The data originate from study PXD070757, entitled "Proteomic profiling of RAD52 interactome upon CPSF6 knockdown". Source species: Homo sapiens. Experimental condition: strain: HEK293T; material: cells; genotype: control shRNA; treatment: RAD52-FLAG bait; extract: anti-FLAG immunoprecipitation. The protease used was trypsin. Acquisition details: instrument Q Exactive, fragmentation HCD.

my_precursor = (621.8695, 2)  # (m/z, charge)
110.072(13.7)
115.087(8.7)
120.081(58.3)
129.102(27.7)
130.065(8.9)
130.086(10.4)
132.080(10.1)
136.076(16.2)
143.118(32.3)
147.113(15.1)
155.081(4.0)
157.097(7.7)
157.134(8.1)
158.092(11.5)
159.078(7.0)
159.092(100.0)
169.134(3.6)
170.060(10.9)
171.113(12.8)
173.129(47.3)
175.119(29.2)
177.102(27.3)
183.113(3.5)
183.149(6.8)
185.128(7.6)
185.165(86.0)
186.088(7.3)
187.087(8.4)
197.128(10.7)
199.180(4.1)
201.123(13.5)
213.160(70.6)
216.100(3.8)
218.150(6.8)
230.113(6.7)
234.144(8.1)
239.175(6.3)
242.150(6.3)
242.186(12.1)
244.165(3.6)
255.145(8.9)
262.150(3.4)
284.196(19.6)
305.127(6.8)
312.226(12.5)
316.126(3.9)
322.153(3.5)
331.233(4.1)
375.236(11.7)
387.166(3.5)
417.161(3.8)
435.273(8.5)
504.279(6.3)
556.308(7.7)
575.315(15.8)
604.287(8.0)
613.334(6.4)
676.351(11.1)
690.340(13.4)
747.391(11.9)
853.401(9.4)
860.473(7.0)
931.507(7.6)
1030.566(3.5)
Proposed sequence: VLVALASEELAK (confident, 99%)
Mods: none | Monoisotopic mass: 1241.7231 Da | Error: +1.1 ppm | Protein: Extended synaptotagmin-2 (ESYT2, A0FGR8) | Protein's organism: Homo sapiens
Fragment ions:
- 129.102: y1-H2O
- 130.086: y1-NH3
- 147.113: y1
- 185.165: a2
- 201.123: y2-NH3
- 213.160: b2
- 218.150: y2
- 284.196: internal LVA
- 312.226: b3
- 331.233: y3
- 417.161: internal ASEE
- 676.351: y6
- 747.391: y7
- 860.473: y8
- 931.507: y9
- 1030.566: y10